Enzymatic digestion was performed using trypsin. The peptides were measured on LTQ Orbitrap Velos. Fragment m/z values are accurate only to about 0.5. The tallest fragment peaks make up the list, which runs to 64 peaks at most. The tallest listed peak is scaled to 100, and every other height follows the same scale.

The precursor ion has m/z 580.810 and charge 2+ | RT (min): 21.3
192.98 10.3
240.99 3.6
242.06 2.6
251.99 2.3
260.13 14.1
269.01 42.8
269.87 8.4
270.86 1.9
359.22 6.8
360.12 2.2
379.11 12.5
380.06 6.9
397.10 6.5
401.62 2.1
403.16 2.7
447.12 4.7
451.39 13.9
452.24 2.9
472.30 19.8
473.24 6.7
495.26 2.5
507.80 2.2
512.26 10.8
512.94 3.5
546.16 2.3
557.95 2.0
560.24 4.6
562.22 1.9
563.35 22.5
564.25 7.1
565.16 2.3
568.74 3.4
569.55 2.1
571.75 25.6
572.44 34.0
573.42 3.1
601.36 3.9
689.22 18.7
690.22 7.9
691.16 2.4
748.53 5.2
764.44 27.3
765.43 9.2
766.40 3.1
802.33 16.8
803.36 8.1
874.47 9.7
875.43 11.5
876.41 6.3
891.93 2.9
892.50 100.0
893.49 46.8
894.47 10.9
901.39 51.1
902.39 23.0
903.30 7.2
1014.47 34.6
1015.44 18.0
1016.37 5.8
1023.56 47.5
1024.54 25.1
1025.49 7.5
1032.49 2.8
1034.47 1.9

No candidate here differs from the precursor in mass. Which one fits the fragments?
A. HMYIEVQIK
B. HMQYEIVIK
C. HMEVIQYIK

B, namely HMQYEIVIK. Matches (b and y ions) = 10 for A, 19 for B and 10 for C.

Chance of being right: 0.99
Labelled peaks:
892.50: y7
901.39: b7
1023.56: y8
893.49: y7 iso1
269.01: b2
1014.47: b8
764.44: y6
571.75: precursor-18^2+
1024.54: y8 iso1
902.39: b7 iso1
472.30: y4
689.22: b5
1015.44: b8 iso1
802.33: b6
260.13: y2
451.39: b7^2+
379.11: b3-18
875.43: y7-17
512.26: y8^2+
874.47: y7-18
765.43: y6 iso1
803.36: b6 iso1
690.22: b5 iso1
359.22: y3
473.24: y4 iso1
397.10: b3
876.41: y7-17 iso1
560.24: b4
601.36: y5
240.99: a2
360.12: y3 iso1